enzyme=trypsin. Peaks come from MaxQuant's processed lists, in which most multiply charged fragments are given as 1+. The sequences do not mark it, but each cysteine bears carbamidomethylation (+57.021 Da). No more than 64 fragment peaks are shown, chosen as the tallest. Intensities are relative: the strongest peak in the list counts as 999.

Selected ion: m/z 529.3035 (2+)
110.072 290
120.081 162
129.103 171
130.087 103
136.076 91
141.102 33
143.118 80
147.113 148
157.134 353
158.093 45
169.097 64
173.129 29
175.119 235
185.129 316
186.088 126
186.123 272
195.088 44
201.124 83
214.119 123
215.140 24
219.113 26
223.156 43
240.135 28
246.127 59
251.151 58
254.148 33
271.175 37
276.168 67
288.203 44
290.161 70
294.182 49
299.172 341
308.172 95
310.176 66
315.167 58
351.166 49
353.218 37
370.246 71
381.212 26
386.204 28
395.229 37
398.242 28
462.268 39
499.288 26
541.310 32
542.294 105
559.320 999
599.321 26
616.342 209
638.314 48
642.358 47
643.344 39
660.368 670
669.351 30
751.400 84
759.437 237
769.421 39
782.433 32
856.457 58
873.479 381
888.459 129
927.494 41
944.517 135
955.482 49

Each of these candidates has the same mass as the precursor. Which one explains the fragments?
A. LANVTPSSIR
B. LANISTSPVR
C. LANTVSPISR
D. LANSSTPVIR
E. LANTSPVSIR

Best fit: A

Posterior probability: 99%
Assigned peaks: y1 at 175.119, y2 at 288.203, y4 at 462.268, y5 at 559.320, y6 at 660.368, y7 at 759.437, y8 at 873.479, y9 at 944.517, b2 at 185.129, b3 at 299.172, b4 at 398.242, b5 at 499.288, y1-NH3 at 158.093, y5-H2O at 541.310, y5-NH3 at 542.294, y6-H2O at 642.358, y6-NH3 at 643.344, y8-NH3 at 856.457, y9-NH3 at 927.494, b4-NH3 at 381.212, a2 at 157.134, a3 at 271.175, a4 at 370.246, internal VT-CO at 173.129, internal AN at 186.088, internal NV-CO at 186.123, internal VT at 201.124, internal NV at 214.119, internal NVT at 315.167, internal ANVT at 386.204